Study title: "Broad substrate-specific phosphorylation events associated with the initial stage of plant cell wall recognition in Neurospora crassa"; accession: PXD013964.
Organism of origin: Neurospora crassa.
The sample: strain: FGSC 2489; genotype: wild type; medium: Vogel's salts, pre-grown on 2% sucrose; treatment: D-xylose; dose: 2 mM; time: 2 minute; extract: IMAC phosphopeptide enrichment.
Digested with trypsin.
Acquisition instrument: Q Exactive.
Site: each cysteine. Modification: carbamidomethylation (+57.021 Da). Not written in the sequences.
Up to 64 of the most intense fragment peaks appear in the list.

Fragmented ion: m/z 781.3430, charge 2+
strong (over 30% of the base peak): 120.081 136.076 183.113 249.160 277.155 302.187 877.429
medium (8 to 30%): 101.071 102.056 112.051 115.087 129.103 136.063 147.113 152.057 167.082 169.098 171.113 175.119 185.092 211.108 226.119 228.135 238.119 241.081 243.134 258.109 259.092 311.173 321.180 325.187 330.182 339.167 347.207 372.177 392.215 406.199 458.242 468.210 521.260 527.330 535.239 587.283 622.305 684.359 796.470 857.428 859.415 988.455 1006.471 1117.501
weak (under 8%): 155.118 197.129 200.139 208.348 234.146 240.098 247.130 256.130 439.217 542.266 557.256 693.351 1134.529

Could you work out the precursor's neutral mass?
A neutral mass of 1560.671 Da follows from (m/z − 1.00728) × 2.

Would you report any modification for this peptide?
Yes, the following: phosphorylation on S2.

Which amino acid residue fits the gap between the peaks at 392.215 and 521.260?
Subtraction gives 129.045, which matches the residue mass of glutamate (E) (129.043).

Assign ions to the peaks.
147.113 y1+ +K | 234.146 y2+ +S | 321.180 y3+ +S | 392.215 y4+ +A | 521.260 y5+ +E | 622.305 y6+ +T | 877.429 y9+ +PSA | 439.217 y9++ | 1006.471 y10+ +E | 1134.529 y11+ +Q | 129.103 y1-H2O+ | 859.415 y9-H2O+ | 988.455 y10-H2O+ | 1117.501 y11-NH3+ | 330.182 b3-H3PO4+ | 458.242 b4-H3PO4+ | 587.283 b5-H3PO4+ | 238.119 internal-PSA-H2O | 256.130 internal-PSA | 557.256 internal-PSATEA | 101.071 imm Q | 102.056 imm E | 120.081 imm F

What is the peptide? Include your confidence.
FS[Phospho]IQEPSATEASSK, 99%

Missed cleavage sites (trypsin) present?
The peptide contains none.

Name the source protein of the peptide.
Aminotransferase (NCU03500, F5HES1), residues 32 to 45.

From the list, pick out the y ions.
y1, y2, y3, y4, y5, y6, y9, y10 and y11.

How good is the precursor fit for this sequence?
The calculated m/z is 781.3427, so the error is +0.4 ppm.